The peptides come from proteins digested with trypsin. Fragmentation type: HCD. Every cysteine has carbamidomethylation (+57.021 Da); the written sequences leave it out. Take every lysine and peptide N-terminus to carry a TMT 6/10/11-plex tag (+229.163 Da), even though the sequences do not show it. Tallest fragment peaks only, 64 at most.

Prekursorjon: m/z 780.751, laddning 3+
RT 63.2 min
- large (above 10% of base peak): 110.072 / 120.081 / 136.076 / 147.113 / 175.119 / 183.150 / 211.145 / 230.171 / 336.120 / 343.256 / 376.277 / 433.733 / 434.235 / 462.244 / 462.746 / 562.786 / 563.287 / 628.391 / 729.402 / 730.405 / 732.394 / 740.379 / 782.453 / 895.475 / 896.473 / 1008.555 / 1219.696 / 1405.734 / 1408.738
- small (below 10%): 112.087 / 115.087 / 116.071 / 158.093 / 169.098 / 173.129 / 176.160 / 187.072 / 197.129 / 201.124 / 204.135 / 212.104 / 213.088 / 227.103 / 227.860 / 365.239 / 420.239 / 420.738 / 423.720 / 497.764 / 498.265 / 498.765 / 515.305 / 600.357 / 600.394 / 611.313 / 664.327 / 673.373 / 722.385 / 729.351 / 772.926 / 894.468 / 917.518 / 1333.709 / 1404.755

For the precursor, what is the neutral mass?
Evaluating 3 × (m/z − 1.00728) gives 2339.231 Da.

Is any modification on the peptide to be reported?
No, nothing to report.

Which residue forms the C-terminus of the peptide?
R = arginine.

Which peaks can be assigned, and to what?
110.072 [imm(H)], 112.087 [imm(R-NH3)], 136.076 [imm(Y)], 158.093 [y1-NH3], 175.119 [y1], 230.171 [tag ion], 343.256 [b1], 433.733 [b5^2], 434.235 [b5^2 isotope], 462.244 [b6^2], 497.764 [b7^2], 498.265 [b7^2 isotope], 498.765 [b7^2 2nd isotope], 600.357 [b3], 722.385 [y6], 729.402 [b4], 894.468 [y8], 1333.709 [b10]

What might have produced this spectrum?
LEQEHGAEPIITAPSVTYR 0.99

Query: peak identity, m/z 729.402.
It is b4 at m/z 729.402: the first 4 residues (LEQE), charge 1+.